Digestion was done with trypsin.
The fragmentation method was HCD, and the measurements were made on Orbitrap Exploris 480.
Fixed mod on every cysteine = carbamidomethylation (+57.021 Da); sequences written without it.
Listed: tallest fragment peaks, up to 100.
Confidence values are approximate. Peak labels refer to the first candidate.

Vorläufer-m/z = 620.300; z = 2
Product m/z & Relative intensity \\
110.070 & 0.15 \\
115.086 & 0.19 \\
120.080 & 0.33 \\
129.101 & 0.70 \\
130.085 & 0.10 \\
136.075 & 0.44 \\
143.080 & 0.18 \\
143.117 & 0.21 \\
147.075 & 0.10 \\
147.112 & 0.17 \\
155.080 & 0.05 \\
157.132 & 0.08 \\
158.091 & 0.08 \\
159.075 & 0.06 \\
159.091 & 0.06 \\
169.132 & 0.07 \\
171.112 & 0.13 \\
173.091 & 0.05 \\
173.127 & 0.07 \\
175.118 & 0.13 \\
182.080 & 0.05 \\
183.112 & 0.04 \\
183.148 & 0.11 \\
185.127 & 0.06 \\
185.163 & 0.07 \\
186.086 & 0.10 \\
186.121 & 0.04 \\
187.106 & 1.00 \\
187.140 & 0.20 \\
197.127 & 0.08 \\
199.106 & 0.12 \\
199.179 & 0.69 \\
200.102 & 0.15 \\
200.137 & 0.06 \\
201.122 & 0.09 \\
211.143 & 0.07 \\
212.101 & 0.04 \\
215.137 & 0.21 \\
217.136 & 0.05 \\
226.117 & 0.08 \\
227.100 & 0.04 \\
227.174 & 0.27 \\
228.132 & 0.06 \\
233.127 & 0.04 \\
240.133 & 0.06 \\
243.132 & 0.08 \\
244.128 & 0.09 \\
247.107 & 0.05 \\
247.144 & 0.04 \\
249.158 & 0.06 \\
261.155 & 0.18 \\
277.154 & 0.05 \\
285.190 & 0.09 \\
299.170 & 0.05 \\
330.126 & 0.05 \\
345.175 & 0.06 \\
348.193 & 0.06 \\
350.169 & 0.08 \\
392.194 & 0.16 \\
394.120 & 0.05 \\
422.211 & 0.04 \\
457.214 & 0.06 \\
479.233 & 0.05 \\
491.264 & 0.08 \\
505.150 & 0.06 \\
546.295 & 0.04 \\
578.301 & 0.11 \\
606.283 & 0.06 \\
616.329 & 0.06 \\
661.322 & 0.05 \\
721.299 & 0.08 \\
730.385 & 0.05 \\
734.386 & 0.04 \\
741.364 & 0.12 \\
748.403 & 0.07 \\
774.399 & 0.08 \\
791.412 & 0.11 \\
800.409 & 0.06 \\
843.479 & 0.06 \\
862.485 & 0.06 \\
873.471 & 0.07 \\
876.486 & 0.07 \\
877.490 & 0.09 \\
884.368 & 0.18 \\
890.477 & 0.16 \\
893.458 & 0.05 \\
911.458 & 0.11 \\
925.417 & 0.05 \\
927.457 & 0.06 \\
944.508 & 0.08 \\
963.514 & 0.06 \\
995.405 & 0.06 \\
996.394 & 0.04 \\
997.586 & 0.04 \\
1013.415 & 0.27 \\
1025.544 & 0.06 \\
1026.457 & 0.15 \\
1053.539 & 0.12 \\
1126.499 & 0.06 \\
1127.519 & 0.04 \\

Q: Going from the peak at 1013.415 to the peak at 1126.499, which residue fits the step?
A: The gap comes to 113.084. The residue that fits is leucine or isoleucine (L/I), residue mass 113.084.

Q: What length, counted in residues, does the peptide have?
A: 10 amino acid residues.

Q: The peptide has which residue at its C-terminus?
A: Lysine (K)

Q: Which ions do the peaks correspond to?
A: 129.101: y1-18 | 199.179: a2 | 136.075: Y immonium | 227.174: b2 | 1013.415: y8 | 261.155: y2 | 884.368: y7 | 147.112: y1 | 392.194: y3 | 130.085: y1-17 | 244.128: y2-17 | 491.264: y4 | 1126.499: y9 | 995.405: y8-18 | 606.283: y5 | 394.120: internal YDD | 330.126: internal DDV | 996.394: y8-17

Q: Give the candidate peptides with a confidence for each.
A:
1) LLEYDDVMNK (prob. 99%)

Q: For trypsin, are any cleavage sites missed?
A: There are none.

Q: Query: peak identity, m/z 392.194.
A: Ion: y3. m/z: 392.194. Corresponds to the last 3 residues (MNK), charge 1+.

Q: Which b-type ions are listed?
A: b2.

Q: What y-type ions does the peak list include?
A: y1, y2, y3, y4, y5, y7, y8 and y9.